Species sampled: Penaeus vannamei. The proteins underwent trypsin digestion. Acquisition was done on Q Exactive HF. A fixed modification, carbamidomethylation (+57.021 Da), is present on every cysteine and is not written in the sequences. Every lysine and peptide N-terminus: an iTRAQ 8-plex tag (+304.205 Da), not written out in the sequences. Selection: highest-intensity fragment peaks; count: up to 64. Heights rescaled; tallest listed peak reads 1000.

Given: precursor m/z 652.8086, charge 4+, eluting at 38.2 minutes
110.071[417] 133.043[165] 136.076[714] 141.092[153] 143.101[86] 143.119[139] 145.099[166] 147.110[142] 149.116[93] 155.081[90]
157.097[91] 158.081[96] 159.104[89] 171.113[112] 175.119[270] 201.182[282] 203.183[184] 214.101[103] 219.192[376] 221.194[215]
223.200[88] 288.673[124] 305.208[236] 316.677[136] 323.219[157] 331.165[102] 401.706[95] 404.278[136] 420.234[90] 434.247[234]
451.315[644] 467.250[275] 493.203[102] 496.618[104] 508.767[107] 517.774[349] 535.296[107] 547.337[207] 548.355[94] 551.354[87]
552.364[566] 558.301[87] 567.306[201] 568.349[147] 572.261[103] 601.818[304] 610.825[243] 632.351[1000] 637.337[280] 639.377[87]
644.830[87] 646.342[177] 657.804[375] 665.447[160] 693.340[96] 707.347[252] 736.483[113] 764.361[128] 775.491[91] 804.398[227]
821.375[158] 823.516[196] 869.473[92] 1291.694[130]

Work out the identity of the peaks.
175.12: y1, 535.30: y4, 632.35: y5, 316.68: y5++, 804.40: y7, 434.25: b1, 547.34: b2, 657.80: b9++, 707.35: b10++, 764.36: b11++, 821.38: b12++, 110.07: imm. H, 133.04: imm. C(cam), 136.08: imm. Y

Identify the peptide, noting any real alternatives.
ELCPSHDGNVNNYGDPFNVR (99%)

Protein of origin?
Alpha-amylase (A0A076L7X4), residues 162 to 181 (not unique: other genes encoding it, 1).

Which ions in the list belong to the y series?
y1, y4, y5 and y7.

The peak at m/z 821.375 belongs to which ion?
m/z 821.375 represents b12++, namely the first 12 residues (ELCPSHDGNVNN), charge 2+.

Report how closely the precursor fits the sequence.
Theoretical m/z 652.8093; mass error -1.0 ppm.